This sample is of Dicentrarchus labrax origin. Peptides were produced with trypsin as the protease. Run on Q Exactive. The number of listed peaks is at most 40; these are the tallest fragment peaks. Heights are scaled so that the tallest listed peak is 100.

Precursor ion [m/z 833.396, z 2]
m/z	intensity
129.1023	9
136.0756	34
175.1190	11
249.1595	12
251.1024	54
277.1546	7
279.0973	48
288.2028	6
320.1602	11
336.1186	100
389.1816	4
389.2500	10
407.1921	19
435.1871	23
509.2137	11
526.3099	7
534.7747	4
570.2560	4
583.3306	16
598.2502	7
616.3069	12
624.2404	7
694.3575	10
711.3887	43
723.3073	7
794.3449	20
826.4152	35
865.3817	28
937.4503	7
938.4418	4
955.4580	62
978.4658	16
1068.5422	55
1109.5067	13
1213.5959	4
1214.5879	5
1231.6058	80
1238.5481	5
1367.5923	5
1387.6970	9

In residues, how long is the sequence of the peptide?
Its length is 14 residues.

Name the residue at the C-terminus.
Arginine, i.e. R.

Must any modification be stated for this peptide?
The answer is no.

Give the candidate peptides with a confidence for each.
DYGVYLEDQGHTLR
Match confidence: 99%
Alternatives: none

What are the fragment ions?
Y immonium = 136.0756 | y1 = 175.1190 | YL-CO internal = 249.1595 | a2 = 251.1024 | YL internal = 277.1546 | b2 = 279.0973 | y2 = 288.2028 | YGV internal = 320.1602 | b3 = 336.1186 | y3 = 389.2500 | a4 = 407.1921 | b4 = 435.1871 | y4 = 526.3099 | y9^2+ = 534.7747 | a5 = 570.2560 | y5 = 583.3306 | b5 = 598.2502 | y10^2+ = 616.3069 | y12^2+ = 694.3575 | y6 = 711.3887 | y7 = 826.4152 | y8-H2O = 937.4503 | y8 = 955.4580 | y9 = 1068.5422 | y10-H2O = 1213.5959 | y10-NH3 = 1214.5879 | y10 = 1231.6058 | y12 = 1387.6970
Another precursor seems to contribute: ATQEEMLAAVDSC[+57.0215]SR [z=2] - y4 = 509.2137 | y5 = 624.2404 | y6 = 723.3073 | y7 = 794.3449 | y8 = 865.3817 | y9 = 978.4658 | y10 = 1109.5067 | y11 = 1238.5481 | y12 = 1367.5923